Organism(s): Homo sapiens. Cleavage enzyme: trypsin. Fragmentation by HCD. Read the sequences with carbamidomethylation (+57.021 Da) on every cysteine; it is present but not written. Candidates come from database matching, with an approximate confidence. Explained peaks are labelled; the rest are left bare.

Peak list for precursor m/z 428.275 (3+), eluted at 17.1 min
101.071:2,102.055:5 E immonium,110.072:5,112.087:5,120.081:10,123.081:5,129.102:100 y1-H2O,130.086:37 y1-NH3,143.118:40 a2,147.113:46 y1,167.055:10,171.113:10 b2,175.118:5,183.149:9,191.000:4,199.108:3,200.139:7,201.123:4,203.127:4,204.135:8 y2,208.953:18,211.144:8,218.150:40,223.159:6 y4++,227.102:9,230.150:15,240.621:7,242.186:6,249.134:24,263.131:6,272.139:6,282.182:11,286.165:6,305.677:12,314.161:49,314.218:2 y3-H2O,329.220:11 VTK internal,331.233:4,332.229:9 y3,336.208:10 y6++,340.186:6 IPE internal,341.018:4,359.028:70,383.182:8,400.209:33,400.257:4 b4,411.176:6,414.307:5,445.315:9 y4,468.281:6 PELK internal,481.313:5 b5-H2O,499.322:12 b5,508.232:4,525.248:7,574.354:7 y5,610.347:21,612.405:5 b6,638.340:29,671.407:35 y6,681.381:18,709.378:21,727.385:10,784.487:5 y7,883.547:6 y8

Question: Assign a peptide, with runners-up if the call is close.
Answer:
1. AVTKVIPELKGK, very strong

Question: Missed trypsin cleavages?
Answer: 2; cleavage was missed after K4 and K10.

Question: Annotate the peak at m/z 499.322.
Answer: The signal at m/z 499.322 corresponds to b5, namely the first 5 residues (AVTKV), charge 1+.